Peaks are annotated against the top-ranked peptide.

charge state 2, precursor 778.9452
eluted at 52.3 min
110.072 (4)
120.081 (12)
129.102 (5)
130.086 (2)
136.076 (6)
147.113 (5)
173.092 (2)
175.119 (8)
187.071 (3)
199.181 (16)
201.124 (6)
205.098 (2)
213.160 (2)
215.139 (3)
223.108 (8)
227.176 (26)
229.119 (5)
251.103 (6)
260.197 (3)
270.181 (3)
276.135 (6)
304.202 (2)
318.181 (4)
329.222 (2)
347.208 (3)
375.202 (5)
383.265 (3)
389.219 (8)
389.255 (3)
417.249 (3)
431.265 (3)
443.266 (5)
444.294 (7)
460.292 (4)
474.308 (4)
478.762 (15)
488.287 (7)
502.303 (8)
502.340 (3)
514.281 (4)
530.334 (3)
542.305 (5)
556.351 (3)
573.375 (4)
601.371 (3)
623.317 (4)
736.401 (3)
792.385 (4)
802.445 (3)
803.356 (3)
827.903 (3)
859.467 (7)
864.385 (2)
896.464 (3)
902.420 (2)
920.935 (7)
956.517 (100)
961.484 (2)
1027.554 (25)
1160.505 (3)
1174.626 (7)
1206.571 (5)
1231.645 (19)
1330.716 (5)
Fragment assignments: 175.119 -> y(1) +R, 444.294 -> y(4) +VVA, 802.445 -> y(8), 859.467 -> y(9) +G, 956.517 -> y(10) +P, 478.762 -> y(10)^2+, 1027.554 -> y(11) +A, 514.281 -> y(11)^2+, 1174.626 -> y(12) +F, 1231.645 -> y(13) +G, 1330.716 -> y(14) +V, 227.176 -> b(2) +LL, 383.265 -> b(4) +VG, 530.334 -> b(5) +F, 601.371 -> b(6) +A, 199.181 -> a(2), 502.340 -> a(5), 573.375 -> a(6), 205.098 -> int GF, 213.160 -> int LV, 270.181 -> int LVG, 276.135 -> int GFA, 375.202 -> int VGFA, 417.249 -> int LVGF, 120.081 -> imm F
Likeliest peptide: LLVGFAPGGSVDVVAR (prob. 0.95)
PTMs: none
Elemental formula: C71H117N19O20
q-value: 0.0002
Source protein: ABC transporter substrate-binding protein (H16_B0331, Q0K4E3)
Protein positions: 34-49
Species: Cupriavidus necator

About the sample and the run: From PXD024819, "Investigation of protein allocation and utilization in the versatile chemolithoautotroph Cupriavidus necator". Organism: Cupriavidus necator H16. enzyme=trypsin. MS instrument: Q Exactive HF | fragmentation: HCD.